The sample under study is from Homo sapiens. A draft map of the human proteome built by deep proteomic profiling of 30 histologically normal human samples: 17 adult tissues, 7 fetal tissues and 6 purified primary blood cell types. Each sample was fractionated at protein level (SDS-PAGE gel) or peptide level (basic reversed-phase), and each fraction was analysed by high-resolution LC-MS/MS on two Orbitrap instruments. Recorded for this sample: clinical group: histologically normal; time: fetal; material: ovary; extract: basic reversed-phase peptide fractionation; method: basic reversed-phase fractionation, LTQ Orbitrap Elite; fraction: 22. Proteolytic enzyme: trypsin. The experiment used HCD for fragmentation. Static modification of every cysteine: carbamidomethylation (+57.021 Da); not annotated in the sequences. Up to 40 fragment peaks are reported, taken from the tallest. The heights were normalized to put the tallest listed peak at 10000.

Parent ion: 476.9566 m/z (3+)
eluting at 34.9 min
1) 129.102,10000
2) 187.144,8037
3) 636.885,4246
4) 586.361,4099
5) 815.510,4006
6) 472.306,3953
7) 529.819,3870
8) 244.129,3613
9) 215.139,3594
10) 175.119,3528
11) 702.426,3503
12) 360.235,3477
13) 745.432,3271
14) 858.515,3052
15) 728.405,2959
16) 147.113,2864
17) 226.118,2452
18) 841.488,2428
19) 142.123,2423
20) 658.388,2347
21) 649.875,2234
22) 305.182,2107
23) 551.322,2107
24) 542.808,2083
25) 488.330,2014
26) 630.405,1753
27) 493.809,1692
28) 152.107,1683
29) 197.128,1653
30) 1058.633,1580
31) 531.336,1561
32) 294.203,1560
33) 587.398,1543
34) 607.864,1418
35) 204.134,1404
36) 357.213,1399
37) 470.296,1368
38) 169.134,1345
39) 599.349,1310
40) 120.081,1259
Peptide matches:
- (carb)-LTLDKLDVKGKR (0.98)
Precursor error: +1.4 ppm; Share of listed intensity explained: 61%; Taxon: Homo sapiens; Neutral mass: 1427.848 Da
Annotation: a1 = 129.102, int(TL-CO) = 187.144, y11^2+ = 636.885, y10^2+ = 586.361, y7 = 815.510, y8^2+ = 472.306, y9^2+ = 529.819, int(DK) = 244.129, int(TL) = 215.139, y1 = 175.119, y6 = 702.426, y3 = 360.235, y4 = 488.330, int(TL-H2O) = 197.128, y9 = 1058.633, y5^2+ = 294.203, y5 = 587.398, int(LDK) = 357.213, int(LDKL) = 470.296